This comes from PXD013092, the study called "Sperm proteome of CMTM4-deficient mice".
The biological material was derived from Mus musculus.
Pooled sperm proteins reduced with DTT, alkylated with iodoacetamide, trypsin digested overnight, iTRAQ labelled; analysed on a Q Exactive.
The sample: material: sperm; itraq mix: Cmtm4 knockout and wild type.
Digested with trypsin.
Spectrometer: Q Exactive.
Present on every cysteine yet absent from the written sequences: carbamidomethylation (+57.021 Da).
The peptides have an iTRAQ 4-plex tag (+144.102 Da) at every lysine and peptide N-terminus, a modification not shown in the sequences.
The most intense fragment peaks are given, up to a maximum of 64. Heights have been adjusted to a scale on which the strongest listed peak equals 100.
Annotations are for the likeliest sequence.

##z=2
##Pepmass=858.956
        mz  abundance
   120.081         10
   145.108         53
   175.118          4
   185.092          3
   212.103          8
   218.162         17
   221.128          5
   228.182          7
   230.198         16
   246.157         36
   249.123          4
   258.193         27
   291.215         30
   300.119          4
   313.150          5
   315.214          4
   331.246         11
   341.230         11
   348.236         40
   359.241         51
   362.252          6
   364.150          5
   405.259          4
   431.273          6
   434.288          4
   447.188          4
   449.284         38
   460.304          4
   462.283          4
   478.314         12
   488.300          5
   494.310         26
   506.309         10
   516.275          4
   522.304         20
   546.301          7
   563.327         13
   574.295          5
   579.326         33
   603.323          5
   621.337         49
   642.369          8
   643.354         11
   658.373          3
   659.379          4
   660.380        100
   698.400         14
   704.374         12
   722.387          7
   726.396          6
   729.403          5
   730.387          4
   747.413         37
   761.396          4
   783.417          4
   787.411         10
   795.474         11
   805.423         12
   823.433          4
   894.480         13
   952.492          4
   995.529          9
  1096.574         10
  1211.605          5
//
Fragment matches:
291.215: y1
348.236: y2
449.284: y3
563.327: y4
660.380: y5
747.413: y6
894.480: y7
995.529: y8
1096.574: y9
1211.605: y10
258.193: b1
359.241: b2
506.309: b3
621.337: b4
722.387: b5
823.433: b6
431.273: y3-H2O
546.301: y4-NH3
642.369: y5-H2O
643.354: y5-NH3
729.403: y6-H2O
730.387: y6-NH3
341.230: b2-H2O
488.300: b3-H2O
603.323: b4-H2O
704.374: b5-H2O
805.423: b6-H2O
952.492: b7-H2O
230.198: a1
331.246: a2
478.314: a3
185.092: int(SP)
212.103: int(PN)
221.128: int(TF-CO)
249.123: int(TF)
313.150: int(PNT)
364.150: int(TFD)
120.081: imm(F)
145.108: tag ion
Likeliest peptide: LTFDTTFSPNTGK (0.99)
Elemental formula: C72[13C]6H121N17[15N]2O24
Theoretical neutral mass: 1715.8974 Da
Intensity explained: 73%
Organism: Mus musculus
Measured neutral mass: 1715.897 Da
Residues the ladder does not order: none